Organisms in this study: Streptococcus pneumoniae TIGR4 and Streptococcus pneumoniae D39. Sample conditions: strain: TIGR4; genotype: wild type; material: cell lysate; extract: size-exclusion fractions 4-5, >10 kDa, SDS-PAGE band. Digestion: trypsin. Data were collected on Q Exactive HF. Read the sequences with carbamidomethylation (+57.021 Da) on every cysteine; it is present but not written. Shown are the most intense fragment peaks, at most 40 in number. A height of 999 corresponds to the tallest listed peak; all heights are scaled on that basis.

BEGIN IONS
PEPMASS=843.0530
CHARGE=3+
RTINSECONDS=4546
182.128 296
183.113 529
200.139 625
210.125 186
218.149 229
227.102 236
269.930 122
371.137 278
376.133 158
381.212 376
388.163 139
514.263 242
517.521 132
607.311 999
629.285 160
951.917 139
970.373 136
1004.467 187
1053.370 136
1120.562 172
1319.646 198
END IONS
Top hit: QVCSQAQDFLDDLREDPEYAK (prob. 0.90)
Formula: C107H163N29O40S | Error: +1.5 ppm | Explained intensity: 64% | Bond coverage: 5 of 20 | Observed mass: 2526.137 Da | Order not fixed by the main ion series: Q1-C3, S4-D12, L13-D16, P17-E18, A20-K21
Assigned peaks:
200.139,a2+
210.125,b2-H2O+
218.149,y2+
227.102,int(PE)
371.137,b3-NH3+
381.212,y3+
388.163,b3+
514.263,int(DLRE)
607.311,y5+
951.917,b16-H2O++
1120.562,y9+